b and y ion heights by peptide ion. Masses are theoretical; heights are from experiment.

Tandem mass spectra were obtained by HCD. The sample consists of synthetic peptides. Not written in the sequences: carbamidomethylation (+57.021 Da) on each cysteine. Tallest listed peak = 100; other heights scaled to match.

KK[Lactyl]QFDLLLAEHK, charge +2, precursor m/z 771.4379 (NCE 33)
147.11/18 = y1
457.28/8 = b3
484.25/3 = y4
597.34/2 = y5
710.42/3 = y6
719.37/92 = b5
823.50/2 = y7
832.46/90 = b6
945.54/100 = b7
1058.62/22 = b8

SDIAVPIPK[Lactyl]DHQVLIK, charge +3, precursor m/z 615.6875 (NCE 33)
147.11/9 = y1
203.07/9 = b2
260.20/7 = y2
316.15/36 = b3
369.24/1 = y6++
373.28/4 = y3
387.19/30 = b4
472.35/2 = y4
486.26/4 = b5
526.81/2 = y8++
575.33/100 = y9++
600.41/2 = y5
631.88/4 = y10++
680.40/12 = y11++
729.94/4 = y12++
737.47/6 = y6
852.49/6 = y7
1052.61/3 = y8
1149.66/47 = y9
1262.75/2 = y10
1359.80/3 = y11

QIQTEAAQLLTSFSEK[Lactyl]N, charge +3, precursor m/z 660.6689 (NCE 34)
133.06/100 = y1
242.15/28 = b2
333.18/95 = y2
370.21/11 = b3
462.22/8 = y3
549.25/11 = y4
600.30/23 = b5
671.34/52 = b6
742.37/43 = b7
870.43/56 = b8
983.52/31 = b9

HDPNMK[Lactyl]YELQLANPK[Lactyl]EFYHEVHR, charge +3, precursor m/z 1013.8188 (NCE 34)
175.12/100 = y1
253.09/93 = b2
411.25/25 = y3
540.29/16 = y4
677.35/30 = y5
707.35/39 = y10++
795.35/55 = b6
958.41/34 = b7
987.48/26 = y7
1087.45/54 = b8
1116.52/52 = y8
1200.54/19 = b9
1288.63/18 = y19++
1328.59/21 = b10
1413.69/80 = y10
1527.73/24 = y11
1598.77/21 = y12

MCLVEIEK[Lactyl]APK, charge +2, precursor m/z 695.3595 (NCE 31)
147.11/32 = y1
244.17/64 = y2
315.20/51 = y3
515.32/30 = y4
538.26/4 = b8++
573.78/1 = b9++
622.31/1 = b10++
644.36/55 = y5
746.36/1 = b6
757.45/52 = y6
886.49/99 = y7
985.56/100 = y8
1075.52/1 = b8
1098.64/75 = y9
1258.67/1 = y10

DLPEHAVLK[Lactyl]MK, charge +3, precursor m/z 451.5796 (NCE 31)
147.11/14 = y1
229.12/22 = b2
239.64/1 = y3++
278.15/14 = y2
296.18/2 = y4++
296.64/1 = b5++
326.17/1 = b3
332.16/2 = b6++
345.71/1 = y5++
449.76/62 = y7++
478.27/15 = y3
514.28/11 = y8++
562.81/100 = y9++
591.35/22 = y4
619.35/2 = y10++
663.31/1 = b6
690.42/17 = y5
761.46/26 = y6
762.38/1 = b7
875.46/1 = b8
898.52/15 = y7
1027.56/4 = y8
1075.58/1 = b9
1206.62/1 = b10

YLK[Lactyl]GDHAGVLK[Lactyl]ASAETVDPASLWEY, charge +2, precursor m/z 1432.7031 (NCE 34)
477.27/16 = b3
497.20/24 = y3
699.37/18 = b12++
786.38/28 = b6
857.42/49 = b7
865.41/35 = y7
914.44/43 = b8
1013.51/97 = b9
1126.59/84 = b10
1326.71/100 = b11
1397.74/66 = b12
1484.77/25 = b13
1555.81/32 = b14
1684.85/35 = b15
1785.90/17 = b16

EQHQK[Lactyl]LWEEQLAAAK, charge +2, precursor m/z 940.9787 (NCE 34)
147.11/91 = y1
218.15/93 = y2
258.11/41 = b2
289.19/93 = y3
360.22/93 = y4
395.17/96 = b3
473.31/49 = y5
511.76/7 = b7++
523.23/49 = b4
576.28/14 = b8++
601.37/29 = y6
640.80/17 = b9++
704.83/27 = b10++
723.34/84 = b5
730.41/31 = y7
761.37/7 = b11++
812.43/35 = y13++
836.43/100 = b6
859.45/52 = y8
1022.51/45 = b7
1045.53/74 = y9
1151.55/52 = b8
1158.62/53 = y10
1280.59/26 = b9
1358.73/47 = y11
1408.65/24 = b10
1486.79/24 = y12
1521.73/7 = b11
1592.77/9 = b12
1623.85/7 = y13
1663.81/7 = b13

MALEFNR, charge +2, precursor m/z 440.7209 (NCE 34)
175.12/38 = y1
203.08/40 = b2
283.14/2 = y4++
289.16/6 = y2
316.17/9 = b3
339.68/1 = y5++
436.23/56 = y3
565.27/72 = y4
678.36/100 = y5
749.39/87 = y6

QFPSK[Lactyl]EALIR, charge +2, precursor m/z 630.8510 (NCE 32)
175.12/57 = y1
276.13/16 = b2
288.20/5 = y2
401.25/3 = y6++
401.29/15 = y3
444.76/8 = y7++
460.22/3 = b4
472.32/8 = y4
487.25/4 = b8++
493.29/83 = y8++
566.82/3 = y9++
601.37/31 = y5
801.48/12 = y6
860.41/1 = b7
888.51/25 = y7
985.57/100 = y8

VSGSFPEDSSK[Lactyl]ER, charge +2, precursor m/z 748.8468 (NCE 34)
175.12/17 = y1
187.11/6 = b2
244.13/3 = b3
331.16/4 = b4
478.23/2 = b5
504.28/1 = y3
510.24/18 = y8++
583.77/3 = y9++
591.31/2 = y4
678.34/14 = y5
793.37/12 = y6
922.41/11 = y7
1019.46/100 = y8
1166.53/9 = y9
1253.56/3 = y10
1310.59/5 = y11
1397.62/3 = y12

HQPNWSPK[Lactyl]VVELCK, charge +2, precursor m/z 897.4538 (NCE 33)
147.11/12 = y1
266.12/100 = b2
524.25/3 = b8++
573.79/4 = b9++
663.30/7 = b5
750.33/7 = b6
828.92/2 = y13++
1047.50/7 = b8
1146.57/11 = b9
1245.64/4 = b10
1374.68/6 = b11

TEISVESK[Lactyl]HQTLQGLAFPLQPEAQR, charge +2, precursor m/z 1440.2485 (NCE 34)
175.12/21 = y1
231.10/23 = b2
344.18/6 = b3
374.21/23 = y3
431.21/7 = b4
530.28/5 = b5
600.31/83 = y5
728.37/16 = y6
938.51/100 = y8
967.52/7 = y17++
1083.53/16 = b9
1085.57/34 = y9
1156.61/29 = y10
1211.59/22 = b10
1312.64/11 = b11
1326.72/38 = y12
1425.72/10 = b12
1454.78/21 = y13
1553.78/7 = b13
1567.86/11 = y14
1668.91/20 = y15
1723.89/5 = b15
1796.97/14 = y16
1934.02/8 = y17